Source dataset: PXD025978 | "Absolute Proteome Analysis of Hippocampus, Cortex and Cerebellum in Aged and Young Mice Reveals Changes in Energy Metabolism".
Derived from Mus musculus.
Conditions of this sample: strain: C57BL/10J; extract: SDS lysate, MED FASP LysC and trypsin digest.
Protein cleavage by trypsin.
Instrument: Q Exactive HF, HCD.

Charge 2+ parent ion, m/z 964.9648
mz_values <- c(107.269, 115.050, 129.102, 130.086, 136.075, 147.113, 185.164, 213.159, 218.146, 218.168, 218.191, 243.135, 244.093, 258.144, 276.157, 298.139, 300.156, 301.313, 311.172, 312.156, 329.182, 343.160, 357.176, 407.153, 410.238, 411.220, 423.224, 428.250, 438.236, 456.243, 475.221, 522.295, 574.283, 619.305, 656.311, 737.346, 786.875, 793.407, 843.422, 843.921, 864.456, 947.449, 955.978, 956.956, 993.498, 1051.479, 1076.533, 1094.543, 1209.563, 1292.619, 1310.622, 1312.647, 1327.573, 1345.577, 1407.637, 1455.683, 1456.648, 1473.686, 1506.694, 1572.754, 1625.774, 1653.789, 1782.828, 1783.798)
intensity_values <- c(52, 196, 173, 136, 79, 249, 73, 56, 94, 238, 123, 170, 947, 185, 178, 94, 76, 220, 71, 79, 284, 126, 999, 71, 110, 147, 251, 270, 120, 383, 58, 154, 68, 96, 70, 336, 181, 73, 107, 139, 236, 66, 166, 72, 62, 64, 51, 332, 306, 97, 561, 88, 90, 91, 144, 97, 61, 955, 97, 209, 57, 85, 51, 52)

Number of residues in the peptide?
17 residues.

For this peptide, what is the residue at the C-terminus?
K (lysine).

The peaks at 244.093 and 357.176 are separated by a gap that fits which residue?
Here the gap is 113.083, a match for leucine or isoleucine (L/I) with its residue mass of 113.084.

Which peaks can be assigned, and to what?
147.11: y1 +K, 276.16: y2 +E, 423.22: y3 +F, 522.30: y4 +V, 864.46: y7 +ARD, 993.50: y8 +E, 1094.54: y9 +T, 1209.56: y10 +D, 1310.62: y11 +T, 1473.69: y12 +Y, 737.35: y12^2, 1572.75: y13 +V, 786.88: y13^2, 843.42: y14^2 +L, 115.05: b2 +GG, 244.09: b3 +E, 357.18: b4 +L, 456.24: b5 +V, 619.31: b6 +Y, 1292.62: b12, 1407.64: b13 +D, 1506.69: b14 +V, 1653.79: b15 +F, 1782.83: b16 +E, 129.10: y1-H2O, 130.09: y1-NH3, 258.14: y2-H2O, 1076.53: y9-H2O, 1455.68: y12-H2O, 1456.65: y12-NH3, 438.24: b5-H2O, 329.18: a4, 428.25: a5, 1625.77: a15, 185.16: int LV-CO, 213.16: int LV, 243.14: int EL, 300.16: int GEL, 136.08: Imm-Y, 843.92: y14^2 isotope

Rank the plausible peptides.
1) GGELVYTDTEARDVFEK (confidence 99%)

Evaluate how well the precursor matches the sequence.
The calculated m/z comes out at 964.9654, for an error of -0.7 ppm.